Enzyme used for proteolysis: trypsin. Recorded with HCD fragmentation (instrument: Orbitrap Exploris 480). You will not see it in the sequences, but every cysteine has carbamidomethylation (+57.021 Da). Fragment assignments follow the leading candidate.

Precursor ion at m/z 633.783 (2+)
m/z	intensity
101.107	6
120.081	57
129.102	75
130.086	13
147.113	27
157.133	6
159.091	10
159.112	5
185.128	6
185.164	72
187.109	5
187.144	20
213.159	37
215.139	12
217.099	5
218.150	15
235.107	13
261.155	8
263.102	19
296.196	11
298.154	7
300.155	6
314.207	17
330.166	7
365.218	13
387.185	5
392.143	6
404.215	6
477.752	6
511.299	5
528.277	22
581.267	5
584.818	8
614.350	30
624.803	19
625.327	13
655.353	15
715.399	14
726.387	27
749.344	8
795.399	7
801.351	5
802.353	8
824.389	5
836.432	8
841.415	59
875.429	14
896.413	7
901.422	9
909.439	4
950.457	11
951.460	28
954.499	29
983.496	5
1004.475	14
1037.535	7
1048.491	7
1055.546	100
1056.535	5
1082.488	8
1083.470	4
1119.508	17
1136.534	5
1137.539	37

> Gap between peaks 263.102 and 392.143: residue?
The peaks are 129.041 apart, matching glutamate (E) with residue mass 129.043.

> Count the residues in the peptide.
The peptide has 10 residues.

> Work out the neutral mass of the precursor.
Mass (neutral) 1265.551 Da, computed as (m/z − 1.00728) × 2.

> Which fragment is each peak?
147.113 y1 +K; 404.215 y3 +QE; 614.350 y5 +PI; 715.399 y6 +T; 875.429 y7 +C; 1004.475 y8 +E; 1119.508 y9 +D; 263.102 b2 +FD; 392.143 b3 +E; 129.102 y1-H2O; 130.086 y1-NH3; 387.185 y3-NH3; 235.107 a2; 101.107 imm(K); 120.081 imm(F)

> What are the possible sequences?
{"FDECTPIQEK": 0.99}
Likely also present: VITLDAGSHLNK (2+), giving 213.159 b2; 261.155 y2; 314.207 b3; 511.299 y4; 655.353 y6; 726.387 y7; 841.415 y8; 954.499 y9; 1055.546 y10